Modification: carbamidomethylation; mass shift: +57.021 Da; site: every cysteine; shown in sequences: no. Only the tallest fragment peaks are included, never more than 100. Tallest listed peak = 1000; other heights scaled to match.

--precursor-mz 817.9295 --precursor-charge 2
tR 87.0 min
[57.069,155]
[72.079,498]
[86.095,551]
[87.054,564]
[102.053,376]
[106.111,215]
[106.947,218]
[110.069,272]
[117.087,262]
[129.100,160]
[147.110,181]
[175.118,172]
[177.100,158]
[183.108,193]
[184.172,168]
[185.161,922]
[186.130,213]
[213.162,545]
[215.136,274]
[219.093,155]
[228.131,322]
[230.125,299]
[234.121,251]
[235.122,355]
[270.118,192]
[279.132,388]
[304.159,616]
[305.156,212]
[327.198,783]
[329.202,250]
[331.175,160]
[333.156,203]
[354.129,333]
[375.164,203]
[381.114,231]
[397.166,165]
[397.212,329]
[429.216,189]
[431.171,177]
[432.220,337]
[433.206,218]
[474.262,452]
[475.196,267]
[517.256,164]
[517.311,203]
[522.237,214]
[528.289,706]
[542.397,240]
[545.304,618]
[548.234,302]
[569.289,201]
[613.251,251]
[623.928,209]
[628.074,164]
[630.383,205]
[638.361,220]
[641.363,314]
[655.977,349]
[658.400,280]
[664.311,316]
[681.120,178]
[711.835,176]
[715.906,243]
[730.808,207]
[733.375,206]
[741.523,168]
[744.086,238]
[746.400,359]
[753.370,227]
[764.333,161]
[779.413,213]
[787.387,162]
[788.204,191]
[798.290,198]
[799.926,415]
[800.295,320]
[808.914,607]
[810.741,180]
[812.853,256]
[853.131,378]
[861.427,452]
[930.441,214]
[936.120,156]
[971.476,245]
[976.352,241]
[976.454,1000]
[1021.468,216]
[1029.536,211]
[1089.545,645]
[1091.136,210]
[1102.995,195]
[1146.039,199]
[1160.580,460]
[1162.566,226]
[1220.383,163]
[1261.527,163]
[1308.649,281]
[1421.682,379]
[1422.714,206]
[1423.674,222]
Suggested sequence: VLNFAIDDSILEER with an M+1 precursor
Match confidence: 90%
Monoisotopic mass: 1632.8359 Da | Share of listed intensity explained: 41% | Backbone bonds with an ion: 10 of 13 | Order not fixed by the main ion series: V1-L2, S9-L11
Peaks accounted for: imm V 72.079, imm L/I 86.095, imm N 87.054, imm E 102.053, y1 175.118, a2 185.161, b2 213.162, y2 304.159, b3 327.198, internal NFA 333.156, y3 433.206, b4 474.262, a5 517.311, b5-NH3 528.289, b5 545.304, b6-NH3 641.363, b6 658.400, y6 746.400, prec-NH3++ 808.914, y7 861.427, y8 976.454, y9 1089.545, y10 1160.580, y12 1421.682

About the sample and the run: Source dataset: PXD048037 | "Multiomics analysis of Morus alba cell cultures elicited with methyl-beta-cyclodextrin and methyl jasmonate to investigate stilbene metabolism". Sample origin: Morus alba. Sample details: material: suspension culture cells; extract: total protein, phenol extraction, tryptic digest. The peptides come from proteins digested with trypsin. These are CID spectra acquired on 6550 iFunnel Q-TOF LC/MS.